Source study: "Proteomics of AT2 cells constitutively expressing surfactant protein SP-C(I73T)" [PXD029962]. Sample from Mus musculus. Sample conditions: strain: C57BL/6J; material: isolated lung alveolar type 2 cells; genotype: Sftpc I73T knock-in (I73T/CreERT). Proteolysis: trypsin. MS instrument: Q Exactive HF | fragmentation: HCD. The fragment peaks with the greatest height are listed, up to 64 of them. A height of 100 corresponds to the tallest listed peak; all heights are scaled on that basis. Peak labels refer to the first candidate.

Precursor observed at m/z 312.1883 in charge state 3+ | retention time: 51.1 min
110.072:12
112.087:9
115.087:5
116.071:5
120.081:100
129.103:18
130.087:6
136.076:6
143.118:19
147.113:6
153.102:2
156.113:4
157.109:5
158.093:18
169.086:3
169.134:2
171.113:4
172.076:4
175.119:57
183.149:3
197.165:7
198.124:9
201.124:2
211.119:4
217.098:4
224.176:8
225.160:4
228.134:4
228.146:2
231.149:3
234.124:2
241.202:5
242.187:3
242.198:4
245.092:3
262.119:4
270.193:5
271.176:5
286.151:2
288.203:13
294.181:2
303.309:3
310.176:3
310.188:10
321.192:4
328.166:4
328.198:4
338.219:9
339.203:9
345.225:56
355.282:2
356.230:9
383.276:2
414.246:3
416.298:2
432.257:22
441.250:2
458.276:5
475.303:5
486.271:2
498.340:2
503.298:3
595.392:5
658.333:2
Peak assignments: 175.119 y1+, 288.203 y2+, 345.225 y3+, 432.257 y4+, 242.187 b2+, 356.230 b3+, 503.298 b4+, 157.109 y1-H2O+, 158.093 y1-NH3+, 270.193 y2-H2O+, 271.176 y2-NH3+, 328.198 y3-NH3+, 414.246 y4-H2O+, 224.176 b2-H2O+, 225.160 b2-NH3+, 338.219 b3-H2O+, 339.203 b3-NH3+, 486.271 b4-NH3+, 475.303 a4+, 143.118 int. GL-CO, 171.113 int. GL, 228.134 int. LN, 234.124 int. NF-CO, 262.119 int. NF, 112.087 immonium R-NH3, 120.081 immonium F
Assignment: KLNFSGLR, confident
Modified residues: none
Molecular formula: C42H71N13O11
Calculated monoisotopic mass: 933.5396 Da
Precursor mass error: +3.7 ppm
Intensity explained: 69%
Bond coverage: 6 of 7
Taxon: Mus musculus
Precursor neutral mass: 933.543 Da